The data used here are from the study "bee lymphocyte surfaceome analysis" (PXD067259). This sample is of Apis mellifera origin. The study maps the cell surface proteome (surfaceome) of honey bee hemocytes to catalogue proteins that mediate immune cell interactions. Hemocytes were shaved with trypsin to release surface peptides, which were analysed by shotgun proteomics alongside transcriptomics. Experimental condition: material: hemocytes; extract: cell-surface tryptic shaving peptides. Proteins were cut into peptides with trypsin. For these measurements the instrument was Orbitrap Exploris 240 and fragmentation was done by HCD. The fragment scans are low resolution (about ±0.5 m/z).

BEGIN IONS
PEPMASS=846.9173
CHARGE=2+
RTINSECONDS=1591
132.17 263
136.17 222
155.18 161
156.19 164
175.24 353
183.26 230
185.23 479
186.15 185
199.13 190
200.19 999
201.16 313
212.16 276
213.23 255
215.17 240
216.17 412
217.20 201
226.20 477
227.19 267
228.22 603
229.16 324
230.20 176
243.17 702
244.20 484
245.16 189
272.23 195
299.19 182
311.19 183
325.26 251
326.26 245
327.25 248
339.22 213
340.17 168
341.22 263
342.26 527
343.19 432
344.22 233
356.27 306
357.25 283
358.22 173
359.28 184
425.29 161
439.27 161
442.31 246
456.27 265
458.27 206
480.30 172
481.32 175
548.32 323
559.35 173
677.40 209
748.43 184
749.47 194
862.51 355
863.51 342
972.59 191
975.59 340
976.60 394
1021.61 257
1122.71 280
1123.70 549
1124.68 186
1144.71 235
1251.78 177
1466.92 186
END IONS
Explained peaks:
y(1) 175.24
a(2) 200.19
b(2) 228.22
b(3)-17 325.26
b(3) 342.26
b(4)-18 425.29
y(6) 548.32
y(7) 677.40
y(8) 748.43
y(9) 862.51
y(10) 975.59
y(11) 1122.71
Sequence: NINTQFLNAESGGATR (confident)
Molecular formula: C70H113N23O26
Mass error: -1.6 ppm
Matched intensity: 25%
Bond coverage: 9 of 15
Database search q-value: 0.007
Protein match: Uncharacterized protein LOC552728 (LOC552728, A0A7M7MPW4)
Protein positions: 66-81
Residues whose order the peaks leave open: N1-I2, T4-Q5, S11-T15